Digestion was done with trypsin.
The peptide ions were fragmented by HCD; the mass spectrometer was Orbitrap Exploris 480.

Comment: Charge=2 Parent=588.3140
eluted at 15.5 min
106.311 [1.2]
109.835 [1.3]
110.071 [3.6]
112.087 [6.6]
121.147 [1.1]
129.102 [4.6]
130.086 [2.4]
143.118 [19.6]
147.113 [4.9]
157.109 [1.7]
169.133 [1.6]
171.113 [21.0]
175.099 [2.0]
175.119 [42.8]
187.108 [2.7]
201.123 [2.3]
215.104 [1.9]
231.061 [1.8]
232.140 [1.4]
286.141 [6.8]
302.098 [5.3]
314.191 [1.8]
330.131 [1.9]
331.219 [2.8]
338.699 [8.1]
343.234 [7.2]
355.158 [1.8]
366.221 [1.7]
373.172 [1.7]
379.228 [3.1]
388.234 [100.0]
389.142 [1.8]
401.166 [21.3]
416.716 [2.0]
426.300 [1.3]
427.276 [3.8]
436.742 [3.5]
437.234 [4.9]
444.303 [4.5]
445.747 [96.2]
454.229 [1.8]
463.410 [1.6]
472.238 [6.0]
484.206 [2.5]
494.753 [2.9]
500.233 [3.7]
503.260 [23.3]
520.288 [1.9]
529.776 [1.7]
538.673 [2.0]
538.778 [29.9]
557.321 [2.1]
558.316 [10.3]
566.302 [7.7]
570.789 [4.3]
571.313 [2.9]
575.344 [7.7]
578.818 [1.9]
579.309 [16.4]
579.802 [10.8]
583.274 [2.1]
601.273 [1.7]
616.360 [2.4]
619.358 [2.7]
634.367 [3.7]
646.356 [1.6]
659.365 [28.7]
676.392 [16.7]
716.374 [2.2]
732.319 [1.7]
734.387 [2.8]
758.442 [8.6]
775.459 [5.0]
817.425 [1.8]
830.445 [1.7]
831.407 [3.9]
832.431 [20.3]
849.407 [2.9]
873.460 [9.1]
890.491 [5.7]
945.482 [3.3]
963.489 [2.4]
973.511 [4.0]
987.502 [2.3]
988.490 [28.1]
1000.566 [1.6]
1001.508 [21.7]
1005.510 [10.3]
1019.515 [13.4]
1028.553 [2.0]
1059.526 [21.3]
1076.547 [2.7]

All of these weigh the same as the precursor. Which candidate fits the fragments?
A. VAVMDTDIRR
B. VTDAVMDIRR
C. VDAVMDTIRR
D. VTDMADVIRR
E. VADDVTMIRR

The peptide is VADDVTMIRR (E).

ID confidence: 99%
Labelled peaks:
immonium R-NH3 112.087
a2 143.118
y1-H2O 157.109
b2 171.113
y1 175.119
internal DV-CO 187.108
internal VT 201.123
internal DV 215.104
internal DD 231.061
b3 286.141
internal ADD 302.098
y2-NH3 314.191
internal DDV 330.131
y2 331.219
y5^2+ 338.699
a4 373.172
y6-H2O^2+ 379.228
y6^2+ 388.234
b4 401.166
y3-NH3 427.276
y7-H2O^2+ 436.742
y7-NH3^2+ 437.234
y3 444.303
y7^2+ 445.747
a5 472.238
b5 500.233
y8^2+ 503.260
y9-H2O^2+ 529.776
y9^2+ 538.778
y4-NH3 558.316
y4 575.344
precursor-H2O^2+ 579.309
precursor-NH3^2+ 579.802
b6-H2O 583.274
y5-NH3 659.365
y5 676.392
b7 732.319
y6 775.459
y7-NH3 873.460
y7 890.491
a9 973.511
y8-H2O 987.502
y8-NH3 988.490
b9 1001.508
y8 1005.510
y9-NH3 1059.526
y9 1076.547